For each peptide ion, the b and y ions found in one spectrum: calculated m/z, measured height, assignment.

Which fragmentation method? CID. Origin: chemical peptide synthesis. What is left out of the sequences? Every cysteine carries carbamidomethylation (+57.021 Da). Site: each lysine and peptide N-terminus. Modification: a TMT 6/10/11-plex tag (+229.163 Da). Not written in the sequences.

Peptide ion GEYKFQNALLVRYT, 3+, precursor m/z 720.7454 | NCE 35
287.19 | 38 <b1> / 416.23 | 141 <b2> / 439.23 | 77 <y3> / 468.78 | 192 <b4^2> / 475.28 | 26 <y8^2> /
538.30 | 77 <y4> / 539.31 | 38 <y9^2> / 542.32 | 192 <b5^2> / 579.30 | 51 <b3> / 606.34 | 372 <b6^2> /
612.84 | 128 <y10^2> / 651.38 | 128 <y5> / 663.37 | 564 <b7^2> / 698.88 | 999 <b8^2> / 755.43 | 923 <b9^2> /
764.47 | 154 <y6> / 791.47 | 64 <y11^2> / 811.97 | 756 <b10^2> / 835.50 | 154 <y7> / 861.50 | 384 <b11^2> /
873.00 | 384 <y12^2> / 936.56 | 26 <b4> / 937.52 | 64 <y13^2> / 939.55 | 13 <b12^2> / 949.55 | 154 <y8> /
1021.09 | 26 <b13^2> / 1077.61 | 77 <y9> / 1083.62 | 26 <b5> / 1211.68 | 26 <b6> / 1224.67 | 77 <y10>